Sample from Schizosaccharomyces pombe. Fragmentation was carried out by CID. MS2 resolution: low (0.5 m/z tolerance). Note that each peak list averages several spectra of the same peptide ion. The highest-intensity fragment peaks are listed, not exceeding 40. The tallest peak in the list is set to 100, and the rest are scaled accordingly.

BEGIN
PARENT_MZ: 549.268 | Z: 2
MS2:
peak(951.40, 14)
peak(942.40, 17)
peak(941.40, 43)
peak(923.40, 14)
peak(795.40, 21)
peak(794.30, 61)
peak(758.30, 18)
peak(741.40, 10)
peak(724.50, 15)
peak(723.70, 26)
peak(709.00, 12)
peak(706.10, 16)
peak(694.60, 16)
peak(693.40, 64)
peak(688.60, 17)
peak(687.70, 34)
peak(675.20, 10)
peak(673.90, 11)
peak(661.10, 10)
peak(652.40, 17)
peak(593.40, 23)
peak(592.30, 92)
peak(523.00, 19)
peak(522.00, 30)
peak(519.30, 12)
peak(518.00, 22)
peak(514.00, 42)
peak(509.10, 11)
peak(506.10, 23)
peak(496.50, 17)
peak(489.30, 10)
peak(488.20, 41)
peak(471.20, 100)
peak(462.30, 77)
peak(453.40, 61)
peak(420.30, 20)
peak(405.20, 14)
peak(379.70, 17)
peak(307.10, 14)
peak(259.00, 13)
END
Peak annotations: 471.20 is y8++; 592.30 is y5+; 693.40 is y6+; 794.30 is y7+; 941.40 is y8+; 488.20 is b5-H2O+; 506.10 is b5+; 593.40 is y5+ isotope; 795.40 is y7+ isotope; 420.30 is y3+; 942.40 is y8+ isotope; 694.60 is y6+ isotope; 923.40 is y8-H2O+ or a9+; 307.10 is y2+; 951.40 is b9+; 405.20 is b4+; 489.30 is b5-H2O+ isotope
Sequence: GVFTTGDIC[Carbamidomethyl]K [confident]
Modifications: carbamidomethylation on C9 | Monoisotopic mass: 1096.5223 Da | Protein: Putative uncharacterized oxidoreductase C513.07 (SPAC513.07, Q9UT59) | Protein positions: 265-274 | Taxon: Schizosaccharomyces pombe | Order not shown by the fragments: G1-V2, G6-D7